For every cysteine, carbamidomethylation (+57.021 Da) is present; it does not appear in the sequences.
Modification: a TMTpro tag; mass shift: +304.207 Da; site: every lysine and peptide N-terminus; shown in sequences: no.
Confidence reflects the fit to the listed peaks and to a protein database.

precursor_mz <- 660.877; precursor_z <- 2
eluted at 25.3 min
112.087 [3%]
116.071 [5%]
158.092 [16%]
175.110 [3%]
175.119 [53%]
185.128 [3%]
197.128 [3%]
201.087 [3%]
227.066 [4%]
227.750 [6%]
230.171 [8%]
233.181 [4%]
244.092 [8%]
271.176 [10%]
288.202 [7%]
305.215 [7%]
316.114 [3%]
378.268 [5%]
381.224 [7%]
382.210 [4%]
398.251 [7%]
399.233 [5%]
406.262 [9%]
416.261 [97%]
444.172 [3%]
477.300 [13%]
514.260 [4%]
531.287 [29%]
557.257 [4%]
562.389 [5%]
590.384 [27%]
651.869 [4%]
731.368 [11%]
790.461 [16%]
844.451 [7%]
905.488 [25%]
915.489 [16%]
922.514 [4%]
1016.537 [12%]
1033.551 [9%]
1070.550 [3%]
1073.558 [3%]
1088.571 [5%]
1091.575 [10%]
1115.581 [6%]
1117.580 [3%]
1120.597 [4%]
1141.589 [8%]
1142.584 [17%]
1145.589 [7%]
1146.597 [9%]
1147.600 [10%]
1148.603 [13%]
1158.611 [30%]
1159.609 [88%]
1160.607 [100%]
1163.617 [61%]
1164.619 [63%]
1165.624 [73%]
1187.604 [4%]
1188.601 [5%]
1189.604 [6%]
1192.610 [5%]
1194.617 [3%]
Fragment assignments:
m/z 175.119: y1 +R
m/z 288.202: y2 +L
m/z 416.261: y3 +Q
m/z 531.287: y4 +D
m/z 731.368: y6 +AE
m/z 844.451: y7 +L
m/z 915.489: y8 +A
m/z 406.262: b1 +T
m/z 477.300: b2 +A
m/z 590.384: b3 +L
m/z 790.461: b5 +AE
m/z 905.488: b6 +D
m/z 1033.551: b7 +Q
m/z 158.092: y1-NH3
m/z 271.176: y2-NH3
m/z 398.251: y3-H2O
m/z 399.233: y3-NH3
m/z 514.260: y4-NH3
m/z 378.268: a1
m/z 562.389: a3
m/z 651.869: parent-H2O 2+
m/z 316.114: int. AED
m/z 444.172: int. AEDQ
m/z 112.087: immonium R-NH3
m/z 305.215: intact tag
Leading candidate: TALAEDQLR, confident
PTMs: only the fixed ones; Elemental formula: C50[13C]7H98N14[15N]2O19; Calculated mass: 1319.7370 Da; Matched intensity: 39%; From protein: GRIP and coiled-coil domain-containing protein 1 (GCC1, Q96CN9); Protein positions: 345-353; Measured neutral mass: 1319.739 Da

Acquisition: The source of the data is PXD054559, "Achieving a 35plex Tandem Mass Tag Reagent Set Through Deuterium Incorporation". The origin of the sample is Homo sapiens. Experimental condition: material: cells. Digestion: trypsin. For these spectra the fragmentation method was HCD.